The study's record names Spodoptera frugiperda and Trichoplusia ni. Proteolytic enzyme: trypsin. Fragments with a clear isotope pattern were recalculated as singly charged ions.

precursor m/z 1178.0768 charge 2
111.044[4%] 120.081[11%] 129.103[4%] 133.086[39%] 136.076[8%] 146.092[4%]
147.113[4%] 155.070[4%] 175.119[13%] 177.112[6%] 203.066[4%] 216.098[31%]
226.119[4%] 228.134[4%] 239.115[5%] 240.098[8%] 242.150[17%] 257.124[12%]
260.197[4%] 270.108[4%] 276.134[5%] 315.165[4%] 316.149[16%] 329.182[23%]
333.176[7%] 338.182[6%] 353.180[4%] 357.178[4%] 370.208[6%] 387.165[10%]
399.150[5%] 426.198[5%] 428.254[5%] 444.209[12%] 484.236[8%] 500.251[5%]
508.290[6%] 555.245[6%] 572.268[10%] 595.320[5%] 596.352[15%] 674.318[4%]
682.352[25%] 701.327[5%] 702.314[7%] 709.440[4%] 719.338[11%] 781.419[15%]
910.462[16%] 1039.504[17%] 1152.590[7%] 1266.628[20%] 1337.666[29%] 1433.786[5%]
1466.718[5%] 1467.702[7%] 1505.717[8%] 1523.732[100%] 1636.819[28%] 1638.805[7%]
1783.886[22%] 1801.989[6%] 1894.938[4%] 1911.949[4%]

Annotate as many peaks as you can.
ion	m/z
y1+	175.119
y2+	338.182
y4+	508.290
y5+	595.320
y6+	682.352
y7+	781.419
y8+	910.462
y9+	1039.504
y10+	1152.590
y11+	1266.628
y12+	1337.666
y13+	1466.718
y14+	1523.732
y15+	1636.819
y16+	1783.886
y17+	1911.949
b2+	203.066
b3+	316.149
b4+	444.209
b5+	572.268
b6+	719.338
y14-H2O+	1505.717
b4-H2O+	426.198
b5-NH3+	555.245
b6-H2O+	701.327
b6-NH3+	702.314
int NL	228.134
int LQ	242.150
int QQ	257.124
int QF	276.134
int DLQ	357.178
int LQQ	370.208
imm F	120.081
imm Y	136.076

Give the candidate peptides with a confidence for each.
SDLQQFIGEANLEEVSSGLYR (confident, 99%)

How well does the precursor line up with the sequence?
With a calculated m/z of 1178.0768, the error comes to 0.0 ppm.

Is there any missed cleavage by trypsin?
No site was missed.

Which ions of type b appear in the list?
b2, b3, b4, b5 and b6.